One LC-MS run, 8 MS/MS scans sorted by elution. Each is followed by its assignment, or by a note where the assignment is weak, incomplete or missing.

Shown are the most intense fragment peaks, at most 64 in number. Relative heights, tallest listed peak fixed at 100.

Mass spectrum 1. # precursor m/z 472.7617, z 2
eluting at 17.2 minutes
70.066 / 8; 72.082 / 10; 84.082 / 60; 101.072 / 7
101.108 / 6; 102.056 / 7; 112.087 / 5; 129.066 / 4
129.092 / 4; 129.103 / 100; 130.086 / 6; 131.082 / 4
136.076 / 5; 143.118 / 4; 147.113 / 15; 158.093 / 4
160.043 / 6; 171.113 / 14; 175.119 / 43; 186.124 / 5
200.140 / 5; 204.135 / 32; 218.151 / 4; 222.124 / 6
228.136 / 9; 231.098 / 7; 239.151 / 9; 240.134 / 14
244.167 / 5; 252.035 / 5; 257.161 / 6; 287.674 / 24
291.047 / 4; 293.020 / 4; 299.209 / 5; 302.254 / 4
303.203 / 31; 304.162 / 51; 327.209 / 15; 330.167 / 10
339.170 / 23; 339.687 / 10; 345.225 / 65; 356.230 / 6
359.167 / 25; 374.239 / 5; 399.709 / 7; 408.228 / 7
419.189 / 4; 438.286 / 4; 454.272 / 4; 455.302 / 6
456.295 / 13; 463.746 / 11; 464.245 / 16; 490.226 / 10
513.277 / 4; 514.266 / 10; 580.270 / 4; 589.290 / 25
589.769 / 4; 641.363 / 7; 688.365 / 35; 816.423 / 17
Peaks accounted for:
72.082: immonium V
84.082: immonium K-NH3
101.072: immonium Q
101.108: a1
102.056: immonium E
112.087: immonium R-NH3
158.093: y1-NH3
175.119: y1
239.151: b2-H2O
240.134: b2-NH3
257.161: b2
304.162: y2
356.230: b3
399.709: y7-H2O 2+
419.189: y3
455.302: b4
464.245: precursor-NH3 2+
490.226: y4
589.290: y5
641.363: b6
688.365: y6
816.423: y7
Best match: KQVVADER
Assignment confidence: almost certain, 99%
Chemical formula: C39H69N13O14
Matched intensity: 40%
Specificity: one end was not made by the enzyme

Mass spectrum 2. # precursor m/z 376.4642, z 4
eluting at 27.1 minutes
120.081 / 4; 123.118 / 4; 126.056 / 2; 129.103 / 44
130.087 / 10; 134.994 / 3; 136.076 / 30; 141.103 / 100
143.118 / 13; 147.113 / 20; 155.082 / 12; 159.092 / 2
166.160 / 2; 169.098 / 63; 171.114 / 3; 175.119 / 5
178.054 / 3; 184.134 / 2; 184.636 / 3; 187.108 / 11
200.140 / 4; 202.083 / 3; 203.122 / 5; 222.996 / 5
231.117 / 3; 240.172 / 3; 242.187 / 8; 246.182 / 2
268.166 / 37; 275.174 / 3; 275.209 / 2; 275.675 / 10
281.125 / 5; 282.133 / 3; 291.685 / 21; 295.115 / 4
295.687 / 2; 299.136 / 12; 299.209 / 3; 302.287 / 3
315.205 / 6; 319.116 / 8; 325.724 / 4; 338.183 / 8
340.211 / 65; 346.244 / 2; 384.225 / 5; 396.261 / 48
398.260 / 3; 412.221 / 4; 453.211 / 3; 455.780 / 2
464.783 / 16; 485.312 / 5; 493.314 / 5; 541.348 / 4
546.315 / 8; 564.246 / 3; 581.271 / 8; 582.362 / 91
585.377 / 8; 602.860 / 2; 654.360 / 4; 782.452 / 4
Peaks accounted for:
129.103: y1-H2O
130.087: y1-NH3
136.076: immonium Y
147.113: y1
275.209: y2
281.125: b3-H2O
299.136: b3
346.244: y3
384.225: a4
412.221: b4
455.780: y8-H2O 2+
464.783: y8 2+
546.315: y9 2+
602.860: y10 2+
Best match: PSNLYSRPELAKK
Assignment confidence: highly likely, 85%
Chemical formula: C67H111N19O20
Matched intensity: 21%
Specificity: one end was not made by the enzyme

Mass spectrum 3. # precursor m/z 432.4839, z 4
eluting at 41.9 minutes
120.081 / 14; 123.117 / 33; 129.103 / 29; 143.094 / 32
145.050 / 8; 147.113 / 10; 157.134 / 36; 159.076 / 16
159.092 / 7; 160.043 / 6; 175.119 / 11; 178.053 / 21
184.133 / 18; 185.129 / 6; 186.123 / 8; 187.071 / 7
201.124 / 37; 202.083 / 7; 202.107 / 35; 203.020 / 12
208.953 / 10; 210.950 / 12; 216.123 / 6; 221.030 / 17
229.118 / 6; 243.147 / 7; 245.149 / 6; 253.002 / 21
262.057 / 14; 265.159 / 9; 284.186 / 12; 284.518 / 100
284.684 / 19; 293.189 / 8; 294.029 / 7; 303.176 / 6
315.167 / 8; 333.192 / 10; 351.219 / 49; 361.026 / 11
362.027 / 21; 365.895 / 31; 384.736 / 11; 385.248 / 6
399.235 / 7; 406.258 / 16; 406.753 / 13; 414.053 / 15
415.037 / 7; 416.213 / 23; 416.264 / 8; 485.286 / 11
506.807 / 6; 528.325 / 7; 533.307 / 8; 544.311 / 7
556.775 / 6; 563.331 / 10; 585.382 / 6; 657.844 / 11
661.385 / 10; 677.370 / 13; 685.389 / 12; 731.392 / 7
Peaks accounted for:
129.103: y1-H2O
147.113: y1
157.134: a2
159.092: immonium W
185.129: b2
416.213: y4
544.311: y5
556.775: y10-NH3 2+
657.844: y12 2+
Best match: AIDIGKQN[Deamidated]GWVKPGDK
Assignment confidence: about even, 55%
Other candidates: AIDIGKQ[Deamidated]NGWVKPGDK - less likely, 5%
Positional isomers that this scan does not fully resolve.

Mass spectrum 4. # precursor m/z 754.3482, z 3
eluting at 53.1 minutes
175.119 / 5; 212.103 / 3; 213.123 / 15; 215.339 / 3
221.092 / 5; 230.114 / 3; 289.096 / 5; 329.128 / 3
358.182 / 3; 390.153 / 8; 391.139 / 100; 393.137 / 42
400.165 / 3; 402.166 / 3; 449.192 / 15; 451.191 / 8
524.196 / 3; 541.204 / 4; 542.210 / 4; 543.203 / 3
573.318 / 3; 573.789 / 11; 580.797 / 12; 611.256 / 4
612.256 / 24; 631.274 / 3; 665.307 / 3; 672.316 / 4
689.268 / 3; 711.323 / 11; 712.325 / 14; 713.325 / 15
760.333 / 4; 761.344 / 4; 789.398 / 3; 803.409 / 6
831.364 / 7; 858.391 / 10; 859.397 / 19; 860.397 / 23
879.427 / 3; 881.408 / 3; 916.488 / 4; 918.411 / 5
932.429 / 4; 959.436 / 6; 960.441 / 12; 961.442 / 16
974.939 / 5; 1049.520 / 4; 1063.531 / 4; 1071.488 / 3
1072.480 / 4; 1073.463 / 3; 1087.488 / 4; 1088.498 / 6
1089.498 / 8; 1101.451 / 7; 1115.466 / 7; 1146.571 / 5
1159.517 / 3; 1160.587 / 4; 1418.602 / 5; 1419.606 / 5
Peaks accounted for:
213.123: y2
881.408: b17 2+
1073.463: b21 2+
Best match: N[Deamidated]REHSEASEAAHAAAEVMGVPP
Assignment confidence: less likely, 35%
Other candidates: NREHSEASEAAHAAAEVMGVPP selected as M+1 - less likely, 25%
Either deamidation, or the instrument picked a heavier isotope.

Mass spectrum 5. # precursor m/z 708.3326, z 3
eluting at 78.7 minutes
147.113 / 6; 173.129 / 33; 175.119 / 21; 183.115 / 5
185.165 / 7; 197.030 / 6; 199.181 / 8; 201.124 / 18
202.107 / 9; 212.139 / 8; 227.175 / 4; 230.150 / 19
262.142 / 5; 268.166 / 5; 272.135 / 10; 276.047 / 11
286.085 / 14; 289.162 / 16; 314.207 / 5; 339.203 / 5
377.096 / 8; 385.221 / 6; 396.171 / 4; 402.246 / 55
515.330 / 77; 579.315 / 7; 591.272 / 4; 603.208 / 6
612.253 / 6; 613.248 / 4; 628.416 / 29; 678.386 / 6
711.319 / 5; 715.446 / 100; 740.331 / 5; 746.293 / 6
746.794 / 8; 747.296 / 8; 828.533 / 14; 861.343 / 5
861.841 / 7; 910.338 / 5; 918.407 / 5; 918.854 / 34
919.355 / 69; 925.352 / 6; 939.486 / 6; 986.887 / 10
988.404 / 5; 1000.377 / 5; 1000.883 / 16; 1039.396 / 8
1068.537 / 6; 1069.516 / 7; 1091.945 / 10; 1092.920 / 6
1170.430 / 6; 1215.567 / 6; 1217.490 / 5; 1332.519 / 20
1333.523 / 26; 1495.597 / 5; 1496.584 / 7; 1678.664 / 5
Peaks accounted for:
147.113: y1
201.124: y2-NH3
591.272: y6
925.352: y8
1039.396: y9
1170.430: y10
Best match: MTLGLPVAAVMNC[Carbamidomethyl]C[Propionamide]DNSGAK
Assignment confidence: less likely, 35%

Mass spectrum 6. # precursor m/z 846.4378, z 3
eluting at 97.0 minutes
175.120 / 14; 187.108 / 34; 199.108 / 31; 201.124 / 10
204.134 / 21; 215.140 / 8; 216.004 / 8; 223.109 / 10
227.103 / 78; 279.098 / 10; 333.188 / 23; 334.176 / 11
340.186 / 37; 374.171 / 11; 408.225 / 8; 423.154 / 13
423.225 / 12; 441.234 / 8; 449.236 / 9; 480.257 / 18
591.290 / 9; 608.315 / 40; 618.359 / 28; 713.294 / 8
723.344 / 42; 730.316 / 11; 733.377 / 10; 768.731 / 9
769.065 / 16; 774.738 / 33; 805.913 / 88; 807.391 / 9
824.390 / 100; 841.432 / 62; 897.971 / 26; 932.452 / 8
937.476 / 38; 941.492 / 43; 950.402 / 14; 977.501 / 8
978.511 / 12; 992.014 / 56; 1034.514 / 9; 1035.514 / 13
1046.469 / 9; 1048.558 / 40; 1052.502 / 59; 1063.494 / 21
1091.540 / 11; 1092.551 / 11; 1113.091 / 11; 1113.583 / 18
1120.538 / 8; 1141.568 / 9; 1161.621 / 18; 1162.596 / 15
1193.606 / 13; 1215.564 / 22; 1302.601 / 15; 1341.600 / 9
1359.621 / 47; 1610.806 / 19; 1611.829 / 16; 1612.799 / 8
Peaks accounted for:
187.108: a2
204.134: y2
334.176: internal SVF
340.186: internal PEL
441.234: internal PELT
449.236: y5
774.738: y22 3+
805.913: y15 2+
841.432: y16 2+
897.971: y17 2+
941.492: y18 2+
977.501: y9-NH3
978.511: y9-NH3 iso1
992.014: y19 2+
1048.558: y20 2+
1113.091: y21 2+
1113.583: y21 2+ iso1
1610.806: y15
Best match: DVPELTSLAPEGSVFREFLSGTGK selected as M+1
Assignment confidence: highly likely, 90%
Chemical formula: C113H178N28O38
Matched intensity: 37%

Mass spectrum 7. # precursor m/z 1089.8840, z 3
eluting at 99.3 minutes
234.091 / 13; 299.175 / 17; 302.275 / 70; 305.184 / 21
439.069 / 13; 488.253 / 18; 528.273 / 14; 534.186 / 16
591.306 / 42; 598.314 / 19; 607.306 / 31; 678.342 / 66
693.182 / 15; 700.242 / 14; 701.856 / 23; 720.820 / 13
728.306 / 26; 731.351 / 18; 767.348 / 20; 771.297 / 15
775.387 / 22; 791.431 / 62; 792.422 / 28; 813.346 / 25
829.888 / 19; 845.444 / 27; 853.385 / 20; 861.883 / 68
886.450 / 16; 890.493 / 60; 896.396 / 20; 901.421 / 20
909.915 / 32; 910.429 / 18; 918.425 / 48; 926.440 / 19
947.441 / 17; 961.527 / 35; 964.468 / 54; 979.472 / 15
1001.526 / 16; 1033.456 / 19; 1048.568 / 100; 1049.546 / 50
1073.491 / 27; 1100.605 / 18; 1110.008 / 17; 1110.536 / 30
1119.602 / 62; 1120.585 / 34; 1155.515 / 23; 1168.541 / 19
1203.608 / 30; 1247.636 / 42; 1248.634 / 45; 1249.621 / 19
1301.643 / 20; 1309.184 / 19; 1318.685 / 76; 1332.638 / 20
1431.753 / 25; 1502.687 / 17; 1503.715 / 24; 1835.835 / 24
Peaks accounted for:
305.184: y3
591.306: y7
678.342: y8
791.431: y9
853.385: b16-NH3 2+
861.883: b16 2+
890.493: y10
909.915: b17-NH3 2+
918.425: b17 2+
961.527: y11
1048.568: y12
1119.602: y13
1155.515: b10
1247.636: y14
1248.634: y14 iso1
1309.184: y27 2+
1318.685: y15
1431.753: y16
1835.835: b17
Best match: SSNTM[Oxidation]LFSDRPADVNALIAQASAVLSSAGAASK selected as M+1
Assignment confidence: highly likely, 90%
Chemical formula: C137H228N40O50S
Matched intensity: 46%

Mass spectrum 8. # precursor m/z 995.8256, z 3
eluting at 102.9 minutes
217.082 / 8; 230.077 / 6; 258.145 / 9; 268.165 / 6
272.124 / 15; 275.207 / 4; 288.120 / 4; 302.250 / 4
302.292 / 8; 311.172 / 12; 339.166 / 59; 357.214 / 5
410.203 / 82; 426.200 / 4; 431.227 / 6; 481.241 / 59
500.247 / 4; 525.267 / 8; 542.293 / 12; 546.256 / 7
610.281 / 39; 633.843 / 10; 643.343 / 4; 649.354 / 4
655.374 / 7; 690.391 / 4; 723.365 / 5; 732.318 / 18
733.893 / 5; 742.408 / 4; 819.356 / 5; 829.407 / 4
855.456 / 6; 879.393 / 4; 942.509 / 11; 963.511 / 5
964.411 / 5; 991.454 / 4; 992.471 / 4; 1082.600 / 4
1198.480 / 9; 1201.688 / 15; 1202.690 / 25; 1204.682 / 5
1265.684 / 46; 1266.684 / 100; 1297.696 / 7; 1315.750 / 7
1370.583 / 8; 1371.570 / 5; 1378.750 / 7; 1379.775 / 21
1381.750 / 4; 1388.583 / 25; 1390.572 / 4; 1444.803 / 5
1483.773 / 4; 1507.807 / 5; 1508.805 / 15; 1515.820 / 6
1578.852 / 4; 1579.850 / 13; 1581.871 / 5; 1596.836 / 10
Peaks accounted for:
258.145: b3
288.120: y3-H2O
357.214: b4
525.267: b6-NH3
542.293: b6
649.354: b13 2+
655.374: b7
733.893: b14-NH3 2+
742.408: b14 2+
855.456: b9
1082.600: b11
1297.696: b13
1370.583: y13-H2O
1388.583: y13
1483.773: b14
1578.852: b15-H2O
1579.850: b15-NH3
Best match: SGIVNAIAEKVNTWIPGIYDADSYTDTA selected as M+1
Assignment confidence: highly likely, 90%
Chemical formula: C133H202N32O46
Matched intensity: 16%

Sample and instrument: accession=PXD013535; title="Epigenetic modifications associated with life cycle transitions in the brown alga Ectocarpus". The sample material stems from Ectocarpus siliculosus. Experimental condition: strain: Ec32; material: histones from isolated nuclei; extract: acid-extracted histones, SDS-PAGE gel band, protease digest. Proteins were subjected to digestion with trypsin. Instrument: Q Exactive HF-X (fragmentation by HCD).